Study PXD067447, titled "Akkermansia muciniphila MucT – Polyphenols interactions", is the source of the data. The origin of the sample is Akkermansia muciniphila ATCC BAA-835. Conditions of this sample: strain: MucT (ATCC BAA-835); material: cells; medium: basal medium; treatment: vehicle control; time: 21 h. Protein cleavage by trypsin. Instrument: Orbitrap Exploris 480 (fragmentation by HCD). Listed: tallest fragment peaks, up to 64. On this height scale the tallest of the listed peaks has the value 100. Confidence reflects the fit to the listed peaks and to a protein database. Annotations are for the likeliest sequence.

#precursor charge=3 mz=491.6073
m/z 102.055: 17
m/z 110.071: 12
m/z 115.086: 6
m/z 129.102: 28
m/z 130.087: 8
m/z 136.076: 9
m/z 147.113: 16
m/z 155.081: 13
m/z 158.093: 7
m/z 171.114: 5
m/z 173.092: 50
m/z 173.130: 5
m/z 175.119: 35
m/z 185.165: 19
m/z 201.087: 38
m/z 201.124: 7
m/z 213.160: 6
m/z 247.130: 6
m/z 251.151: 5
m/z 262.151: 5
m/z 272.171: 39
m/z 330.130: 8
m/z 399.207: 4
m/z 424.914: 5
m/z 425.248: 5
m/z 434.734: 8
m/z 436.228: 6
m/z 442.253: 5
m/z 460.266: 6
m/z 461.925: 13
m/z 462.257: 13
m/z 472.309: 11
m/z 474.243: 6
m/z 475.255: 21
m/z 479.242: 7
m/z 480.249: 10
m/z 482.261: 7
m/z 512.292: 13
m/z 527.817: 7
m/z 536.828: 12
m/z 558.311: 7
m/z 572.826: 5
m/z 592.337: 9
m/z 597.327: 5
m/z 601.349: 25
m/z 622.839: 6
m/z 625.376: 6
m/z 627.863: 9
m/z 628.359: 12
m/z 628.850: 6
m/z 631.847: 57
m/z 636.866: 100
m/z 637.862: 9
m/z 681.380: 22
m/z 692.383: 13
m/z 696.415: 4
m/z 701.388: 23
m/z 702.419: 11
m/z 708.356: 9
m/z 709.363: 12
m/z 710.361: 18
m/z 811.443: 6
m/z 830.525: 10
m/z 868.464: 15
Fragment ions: 102.055 immonium E, 129.102 y1-18, 130.087 y1-17, 147.113 y1, 173.092 a2, 201.087 b2, 201.124 y2-17, 330.130 internal EAE, 424.914 y11^3+, 425.248 y11^3+ isotope, 472.309 y8^2+, 527.817 y9-18^2+, 536.828 y9^2+, 601.349 y10^2+, 627.863 y11-18^2+, 628.359 y11-17^2+, 636.866 y11^2+, 692.383 y12-18^2+, 701.388 y12^2+, 702.419 y6, 830.525 y7
Rank 1: AEAEELKNRLTAK (99%)
Mods: none
Molecular formula: C62H109N19O22
Calculated mass: 1471.7995 Da
Precursor error: +0.4 ppm
Backbone bonds with an ion: 8 of 12
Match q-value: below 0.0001
Order taken from the database: N8-A12